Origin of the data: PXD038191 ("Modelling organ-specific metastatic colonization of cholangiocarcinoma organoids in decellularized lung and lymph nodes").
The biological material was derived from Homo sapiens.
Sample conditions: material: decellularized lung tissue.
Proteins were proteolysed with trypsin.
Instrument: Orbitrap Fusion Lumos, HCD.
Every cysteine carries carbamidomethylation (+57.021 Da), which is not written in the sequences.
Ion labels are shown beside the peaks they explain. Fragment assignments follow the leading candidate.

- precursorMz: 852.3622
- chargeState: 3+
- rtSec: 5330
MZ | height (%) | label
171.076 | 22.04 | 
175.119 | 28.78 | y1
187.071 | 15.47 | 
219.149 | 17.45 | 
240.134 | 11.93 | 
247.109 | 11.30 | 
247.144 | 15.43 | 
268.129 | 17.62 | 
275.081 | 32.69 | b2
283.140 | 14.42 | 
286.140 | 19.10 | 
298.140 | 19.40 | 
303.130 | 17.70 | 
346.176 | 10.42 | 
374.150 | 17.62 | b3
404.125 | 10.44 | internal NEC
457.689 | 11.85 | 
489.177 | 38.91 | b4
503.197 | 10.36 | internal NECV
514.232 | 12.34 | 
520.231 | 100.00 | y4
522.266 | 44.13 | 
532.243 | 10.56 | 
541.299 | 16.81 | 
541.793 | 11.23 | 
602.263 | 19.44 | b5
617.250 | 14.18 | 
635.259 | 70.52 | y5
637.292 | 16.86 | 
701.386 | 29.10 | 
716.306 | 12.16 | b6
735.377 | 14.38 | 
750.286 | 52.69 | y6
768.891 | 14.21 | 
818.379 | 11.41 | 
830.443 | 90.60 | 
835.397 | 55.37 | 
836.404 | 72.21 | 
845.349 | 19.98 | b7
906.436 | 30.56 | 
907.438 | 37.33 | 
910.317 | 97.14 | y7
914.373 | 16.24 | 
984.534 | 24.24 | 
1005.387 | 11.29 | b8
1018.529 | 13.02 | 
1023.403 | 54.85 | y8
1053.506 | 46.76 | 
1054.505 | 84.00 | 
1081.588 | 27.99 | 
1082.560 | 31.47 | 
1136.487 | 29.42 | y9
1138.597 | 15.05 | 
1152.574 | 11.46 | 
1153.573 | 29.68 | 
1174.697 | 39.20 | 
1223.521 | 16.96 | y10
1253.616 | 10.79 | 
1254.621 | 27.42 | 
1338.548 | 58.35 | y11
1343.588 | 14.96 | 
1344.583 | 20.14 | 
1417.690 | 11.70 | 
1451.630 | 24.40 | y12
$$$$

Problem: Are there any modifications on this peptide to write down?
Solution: Yes, modified as follows: deamidation on N11 and deamidation on N17.

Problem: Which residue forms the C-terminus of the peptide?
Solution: Arginine, i.e. R.

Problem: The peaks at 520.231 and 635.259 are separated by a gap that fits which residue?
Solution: The match is asparagine (N) with deamidation: gap 115.028, residue mass 115.027.

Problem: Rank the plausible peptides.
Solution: NCVDINECVLN[Deamidated]SLLCDN[Deamidated]GQCR
Conf.: very high, 99%

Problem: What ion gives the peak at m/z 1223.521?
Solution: The signal at m/z 1223.521 corresponds to y10, namely the last 10 residues (SLLCDNGQCR), charge 1+.

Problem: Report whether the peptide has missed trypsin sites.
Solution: Missed cleavages: none.

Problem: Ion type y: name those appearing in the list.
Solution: y1, y4, y5, y6, y7, y8, y9, y10, y11 and y12.

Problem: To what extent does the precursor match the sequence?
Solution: m/z calculated: 852.3592. Resulting error: +3.6 ppm.